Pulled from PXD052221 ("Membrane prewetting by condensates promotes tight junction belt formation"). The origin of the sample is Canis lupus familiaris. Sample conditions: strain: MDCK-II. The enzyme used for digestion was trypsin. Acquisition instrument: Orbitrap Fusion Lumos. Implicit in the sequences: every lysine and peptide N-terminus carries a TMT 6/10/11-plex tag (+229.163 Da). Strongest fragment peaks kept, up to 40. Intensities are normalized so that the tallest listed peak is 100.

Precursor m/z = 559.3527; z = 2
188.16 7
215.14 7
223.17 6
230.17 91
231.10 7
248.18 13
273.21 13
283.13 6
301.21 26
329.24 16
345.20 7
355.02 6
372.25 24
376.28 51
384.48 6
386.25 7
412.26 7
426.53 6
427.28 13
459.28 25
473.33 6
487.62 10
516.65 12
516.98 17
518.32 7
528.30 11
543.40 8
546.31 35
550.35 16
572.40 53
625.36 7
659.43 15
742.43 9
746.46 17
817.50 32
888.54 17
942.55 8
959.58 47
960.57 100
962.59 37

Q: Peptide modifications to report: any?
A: No modification to report.

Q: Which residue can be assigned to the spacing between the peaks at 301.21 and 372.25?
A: For a gap of 71.04, the match is alanine (A), with residue mass 71.04.

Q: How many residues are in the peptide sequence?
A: Residues: 7.

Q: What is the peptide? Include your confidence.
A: AASSPVK [99%]

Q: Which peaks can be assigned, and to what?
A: whole tag at 230.17 | a1 at 273.21 | b1 at 301.21 | b2 at 372.25 | y1 at 376.28 | b3 at 459.28 | a4 at 518.32 | b4-H2O at 528.30 | b4 at 546.31 | p-H2O++ at 550.35 | y3 at 572.40 | b5-H2O at 625.36 | y4 at 659.43 | b6 at 742.43 | y5 at 746.46 | y6 at 817.50

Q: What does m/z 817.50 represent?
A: The identity of the m/z 817.50 peak is y6: the last 6 residues (ASSPVK), charge 1+.

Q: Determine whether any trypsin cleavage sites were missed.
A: It has none.

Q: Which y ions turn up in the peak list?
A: y1, y3, y4, y5 and y6.